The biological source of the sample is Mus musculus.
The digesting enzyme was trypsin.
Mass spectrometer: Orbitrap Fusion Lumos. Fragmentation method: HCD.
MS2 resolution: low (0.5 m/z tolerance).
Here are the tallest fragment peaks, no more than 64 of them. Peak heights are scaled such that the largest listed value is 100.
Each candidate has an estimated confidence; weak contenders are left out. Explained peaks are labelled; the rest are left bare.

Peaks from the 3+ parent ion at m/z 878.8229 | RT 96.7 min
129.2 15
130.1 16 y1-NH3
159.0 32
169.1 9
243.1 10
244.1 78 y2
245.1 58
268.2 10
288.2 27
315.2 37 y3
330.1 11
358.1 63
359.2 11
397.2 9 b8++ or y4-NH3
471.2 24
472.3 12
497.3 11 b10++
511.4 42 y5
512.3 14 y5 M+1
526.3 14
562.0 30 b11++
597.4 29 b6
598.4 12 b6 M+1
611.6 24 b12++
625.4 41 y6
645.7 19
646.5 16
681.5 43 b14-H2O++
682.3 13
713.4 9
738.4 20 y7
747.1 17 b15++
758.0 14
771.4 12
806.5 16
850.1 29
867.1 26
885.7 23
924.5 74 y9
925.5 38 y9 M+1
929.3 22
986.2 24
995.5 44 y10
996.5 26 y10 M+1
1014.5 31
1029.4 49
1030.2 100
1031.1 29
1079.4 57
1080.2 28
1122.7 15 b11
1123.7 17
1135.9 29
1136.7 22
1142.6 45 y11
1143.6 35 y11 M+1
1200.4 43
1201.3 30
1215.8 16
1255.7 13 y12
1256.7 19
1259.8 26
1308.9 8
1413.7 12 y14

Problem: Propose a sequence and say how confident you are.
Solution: LQAKGVPVAEEVSALFAGELNPVAPK 0.99

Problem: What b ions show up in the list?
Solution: b6, b10, b11, b12 and b15.

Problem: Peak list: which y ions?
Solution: y2, y3, y5, y6, y7, y9, y10, y11, y12 and y14.

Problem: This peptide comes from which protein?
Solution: AP-3 complex subunit delta-1 (Ap3d1, O54774), residues 585 to 610.

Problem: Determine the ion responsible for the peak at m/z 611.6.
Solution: mz=611.6; ion=b12++; description=the first 12 residues (LQAKGVPVAEEV), charge 2+